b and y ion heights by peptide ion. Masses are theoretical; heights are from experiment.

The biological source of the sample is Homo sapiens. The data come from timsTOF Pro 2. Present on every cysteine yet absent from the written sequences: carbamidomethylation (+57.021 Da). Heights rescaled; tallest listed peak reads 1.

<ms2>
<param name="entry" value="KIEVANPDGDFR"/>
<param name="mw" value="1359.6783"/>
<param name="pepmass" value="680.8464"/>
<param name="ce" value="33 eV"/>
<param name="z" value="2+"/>
<mz_array>322.187 371.229 494.236 541.334 655.377 706.315 820.358 867.457 891.396 990.464 1119.506 1232.591</mz_array>
<intensity_array>0.951 0.265 0.726 1.000 0.510 0.824 0.422 0.559 0.412 0.225 0.618 0.422</intensity_array>
<assignment>"y2" "b3" "y4" "b5" "b6" "y6" "y7" "b8" "y8" "y9" "y10" "y11"</assignment>
</ms2>

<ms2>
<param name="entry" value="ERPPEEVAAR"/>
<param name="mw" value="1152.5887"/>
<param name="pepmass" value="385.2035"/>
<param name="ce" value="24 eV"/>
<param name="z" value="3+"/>
<mz_array>286.151 317.193 383.204 386.203 416.262 480.257 545.304 609.299 674.347 738.342 868.452</mz_array>
<intensity_array>0.203 0.910 0.508 0.173 1.000 0.339 0.479 0.645 0.176 0.744 0.126</intensity_array>
<assignment>"b2" "y3" "b3" "y7++" "y4" "b4" "y5" "b5" "y6" "b6" "y8"</assignment>
</ms2>

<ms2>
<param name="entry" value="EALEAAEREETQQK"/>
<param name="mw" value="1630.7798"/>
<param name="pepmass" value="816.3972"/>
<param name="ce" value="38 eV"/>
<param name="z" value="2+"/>
<mz_array>275.171 314.171 504.278 514.251 585.288 633.320 762.363 870.432 999.474 1047.506 1118.544 1128.517 1189.581 1229.564 1357.623</mz_array>
<intensity_array>0.569 0.819 0.569 0.583 0.486 0.917 0.931 0.903 0.153 0.472 0.958 1.000 0.264 0.167 0.292</intensity_array>
<assignment>"y2" "b3" "y4" "b5" "b6" "y5" "y6" "b8" "b9" "y8" "y9" "b10" "y10" "b11" "b12"</assignment>
</ms2>